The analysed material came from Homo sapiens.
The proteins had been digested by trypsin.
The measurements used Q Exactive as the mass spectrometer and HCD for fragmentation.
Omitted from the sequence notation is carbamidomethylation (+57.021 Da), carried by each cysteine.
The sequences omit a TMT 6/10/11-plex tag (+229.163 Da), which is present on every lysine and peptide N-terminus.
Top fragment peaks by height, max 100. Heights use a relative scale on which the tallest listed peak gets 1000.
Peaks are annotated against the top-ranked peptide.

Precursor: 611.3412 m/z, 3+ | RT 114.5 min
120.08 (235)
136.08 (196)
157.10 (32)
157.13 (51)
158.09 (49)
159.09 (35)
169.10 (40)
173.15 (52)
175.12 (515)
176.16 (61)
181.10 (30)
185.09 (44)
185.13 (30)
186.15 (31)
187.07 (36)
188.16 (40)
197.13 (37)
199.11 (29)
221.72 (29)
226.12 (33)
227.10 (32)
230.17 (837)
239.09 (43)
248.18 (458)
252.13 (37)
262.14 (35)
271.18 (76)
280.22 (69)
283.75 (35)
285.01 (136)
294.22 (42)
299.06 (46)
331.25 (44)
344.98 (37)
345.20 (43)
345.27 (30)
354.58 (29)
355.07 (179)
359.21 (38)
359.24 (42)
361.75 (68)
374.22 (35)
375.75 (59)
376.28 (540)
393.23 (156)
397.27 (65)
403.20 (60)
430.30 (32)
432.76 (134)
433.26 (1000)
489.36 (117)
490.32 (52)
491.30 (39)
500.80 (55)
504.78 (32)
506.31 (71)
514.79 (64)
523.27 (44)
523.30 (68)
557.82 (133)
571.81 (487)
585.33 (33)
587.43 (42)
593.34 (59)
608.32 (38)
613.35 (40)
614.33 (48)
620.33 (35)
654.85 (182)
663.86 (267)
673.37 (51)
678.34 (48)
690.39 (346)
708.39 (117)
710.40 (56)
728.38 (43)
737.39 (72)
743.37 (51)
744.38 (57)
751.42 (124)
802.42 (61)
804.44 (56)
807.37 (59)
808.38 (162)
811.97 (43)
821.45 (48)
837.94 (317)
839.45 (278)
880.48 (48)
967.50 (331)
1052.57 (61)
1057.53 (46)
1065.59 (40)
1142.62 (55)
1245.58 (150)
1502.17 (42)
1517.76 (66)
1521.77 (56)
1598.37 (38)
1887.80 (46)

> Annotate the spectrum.
y1 +R at 175.12, y3 +AI at 359.24, y4 +F at 506.31, y5 +S at 593.34, y6 +P at 690.39, y7 +N at 804.44, y8 +Y at 967.50, y10 +YD at 1245.58, b1 +K at 587.43, b1++ at 294.22, b2++ +Y at 375.75, b3++ +D at 433.26, b4++ +Y at 514.79, b5 +N at 1142.62, b5++ at 571.81, b7++ +PS at 663.86, b8++ +F at 737.39, y1-NH3 at 158.09, y2-NH3 at 271.18, y6-NH3 at 673.37, b7-H2O++ at 654.85, b8-H2O++ at 728.38, internal PS-CO at 157.10, internal AI-CO at 157.13, internal PS at 185.09, internal AI at 185.13, internal PSFA at 403.20, imm F at 120.08, imm Y at 136.08, tag ion at 230.17

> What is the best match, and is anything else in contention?
KYDYNPSFAIR (0.99)